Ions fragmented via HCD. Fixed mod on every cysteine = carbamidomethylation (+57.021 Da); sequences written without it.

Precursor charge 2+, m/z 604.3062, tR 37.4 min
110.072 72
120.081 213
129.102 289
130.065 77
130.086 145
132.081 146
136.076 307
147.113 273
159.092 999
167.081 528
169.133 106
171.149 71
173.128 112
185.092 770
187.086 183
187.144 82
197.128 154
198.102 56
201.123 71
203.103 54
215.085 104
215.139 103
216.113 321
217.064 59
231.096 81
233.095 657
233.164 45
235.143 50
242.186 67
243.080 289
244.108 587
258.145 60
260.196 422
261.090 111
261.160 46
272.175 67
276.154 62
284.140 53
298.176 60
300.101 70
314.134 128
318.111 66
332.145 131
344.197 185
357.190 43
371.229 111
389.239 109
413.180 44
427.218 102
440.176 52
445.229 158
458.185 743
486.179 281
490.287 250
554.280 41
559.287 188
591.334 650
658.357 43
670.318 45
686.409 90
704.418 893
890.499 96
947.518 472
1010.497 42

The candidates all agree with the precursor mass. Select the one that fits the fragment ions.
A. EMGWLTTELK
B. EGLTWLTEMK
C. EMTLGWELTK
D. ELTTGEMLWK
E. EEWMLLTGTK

A, peptide EMGWLTTELK. A count of matched b and y ions gives 10 for A, 1 for B, 4 for C, 2 for D and 1 for E.

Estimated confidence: 99%
Fragment annotation: {"147.113": "y1", "260.196": "y2", "389.239": "y3", "490.287": "y4", "591.334": "y5", "704.418": "y6", "890.499": "y7", "947.518": "y8", "261.090": "b2", "318.111": "b3", "129.102": "y1-H2O", "130.086": "y1-NH3", "242.186": "y2-H2O", "371.229": "y3-H2O", "686.409": "y6-H2O", "344.197": "y6-NH3 2+", "243.080": "b2-H2O", "300.101": "b3-H2O", "486.179": "b4-H2O", "233.095": "a2", "185.092": "int. TT-H2O", "187.144": "int. LT-CO", "197.128": "int. LT-H2O", "203.103": "int. TT", "215.139": "int. LT", "216.113": "int. GW-CO", "231.096": "int. TE", "244.108": "int. GW", "314.134": "int. TTE-H2O", "332.145": "int. TTE", "357.190": "int. GWL", "445.229": "int. LTTE", "159.092": "W immonium"}